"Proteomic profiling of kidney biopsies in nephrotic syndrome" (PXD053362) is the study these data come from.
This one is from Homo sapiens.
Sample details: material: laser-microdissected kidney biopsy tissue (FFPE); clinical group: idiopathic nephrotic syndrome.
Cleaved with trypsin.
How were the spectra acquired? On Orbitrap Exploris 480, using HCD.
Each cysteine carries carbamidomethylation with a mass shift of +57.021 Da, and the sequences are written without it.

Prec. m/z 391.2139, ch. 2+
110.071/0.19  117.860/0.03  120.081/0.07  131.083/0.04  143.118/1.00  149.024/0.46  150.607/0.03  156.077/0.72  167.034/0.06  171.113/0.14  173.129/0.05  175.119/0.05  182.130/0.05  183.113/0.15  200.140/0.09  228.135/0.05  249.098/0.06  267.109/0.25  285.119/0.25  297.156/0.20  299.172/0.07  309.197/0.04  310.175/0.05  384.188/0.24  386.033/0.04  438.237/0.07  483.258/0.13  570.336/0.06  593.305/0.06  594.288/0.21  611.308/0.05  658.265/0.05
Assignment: GLQVVEH [99%]
Modifications: none | Calculated mass: 780.4130 Da | Error: +0.3 ppm | Explained intensity: 73% | Bond coverage: 5 of 6 | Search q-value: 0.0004 | Protein: Methylmalonate-semialdehyde/malonate-semialdehyde dehydrogenase [acylating], mitochondrial (ALDH6A1, Q02252) | Residues: 141-147 | Peptide ends: one end was not made by the enzyme | Order not shown by the fragments: G1-L2
Fragment assignments: 156.077: y1 | 285.119: y2 | 384.188: y3 | 483.258: y4 | 611.308: y5 | 171.113: b2 | 299.172: b3 | 267.109: y2-H2O | 593.305: y5-H2O | 594.288: y5-NH3 | 297.156: y5-H2O++ | 143.118: a2 | 200.140: QV-CO internal | 228.135: QV internal | 110.071: H immonium